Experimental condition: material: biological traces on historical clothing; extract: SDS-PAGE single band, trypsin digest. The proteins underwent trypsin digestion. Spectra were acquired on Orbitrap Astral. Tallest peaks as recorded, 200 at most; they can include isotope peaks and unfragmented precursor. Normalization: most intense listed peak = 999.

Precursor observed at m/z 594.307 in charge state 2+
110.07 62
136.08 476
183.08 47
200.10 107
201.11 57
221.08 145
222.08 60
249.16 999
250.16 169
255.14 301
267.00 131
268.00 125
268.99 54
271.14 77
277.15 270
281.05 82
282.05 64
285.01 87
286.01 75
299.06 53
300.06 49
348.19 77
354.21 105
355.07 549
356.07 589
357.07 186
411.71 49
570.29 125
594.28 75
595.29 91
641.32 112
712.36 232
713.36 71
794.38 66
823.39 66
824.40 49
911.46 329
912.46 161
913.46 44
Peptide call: YIAQAASQ(+0.98)VHV
Estimated confidence: good
Mods: deamidation on Q8 | Matched intensity: 60% | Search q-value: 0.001 | Precursor neutral mass: 1186.599 Da
Labelled peaks:
* 249.16 = a2
* 136.08 = imm(Y)
* 911.46 = y9
* 255.14 = y2
* 277.15 = b2
* 712.36 = y7
* 250.16 = a2 isotope
* 912.46 = y9 isotope
* 570.29 = y5
* 641.32 = y6
* 200.10 = internal-AQ
* 354.21 = y3
* 271.14 = internal-AQA
* 348.19 = b3
* 713.36 = y7 isotope
* 823.39 = y8-NH3
* 110.07 = imm(H)
* 824.40 = y8-NH3 isotope
* 411.71 = y8-H2O^2
* 913.46 = y9 2nd isotope